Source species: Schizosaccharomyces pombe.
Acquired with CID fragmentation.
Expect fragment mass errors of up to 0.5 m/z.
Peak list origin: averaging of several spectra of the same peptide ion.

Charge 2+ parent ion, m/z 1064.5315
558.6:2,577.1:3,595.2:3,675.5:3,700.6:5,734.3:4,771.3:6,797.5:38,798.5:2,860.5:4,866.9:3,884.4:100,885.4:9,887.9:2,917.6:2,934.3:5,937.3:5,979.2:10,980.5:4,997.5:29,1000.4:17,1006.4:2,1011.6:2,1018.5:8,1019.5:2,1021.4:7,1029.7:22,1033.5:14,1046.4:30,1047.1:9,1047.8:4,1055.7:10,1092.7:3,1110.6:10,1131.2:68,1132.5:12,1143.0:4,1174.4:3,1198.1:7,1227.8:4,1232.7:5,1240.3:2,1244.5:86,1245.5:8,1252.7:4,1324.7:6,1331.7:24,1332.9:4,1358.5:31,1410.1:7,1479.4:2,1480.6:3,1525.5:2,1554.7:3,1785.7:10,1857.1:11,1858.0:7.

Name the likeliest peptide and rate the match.
E(pyro)TDFVTETLILSPDNQAPR
Estimated probability: 0.99

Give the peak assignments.
797.5  y7
884.4  y8
997.5  y9
1110.6  y10
1324.7  y12
1554.7  y14
675.5  b6
1018.5  b9
1244.5  b11
1331.7  b12
1785.7  b16
1857.1  b17
980.5  y9-17
1092.7  y10-18
1000.4  b9-18
1055.7  precursor-18^2+
798.5  y7 isotope
885.4  y8 isotope
1019.5  b9 isotope
1245.5  b11 isotope
1858.0  b17 isotope

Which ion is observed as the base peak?
The peak at m/z 884.4 is assigned to y8, which represents the last 8 residues (SPDNQAPR), charge 1+.

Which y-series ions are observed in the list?
y7, y8, y9, y10, y12 and y14.

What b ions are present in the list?
b6, b9, b11, b12, b16 and b17.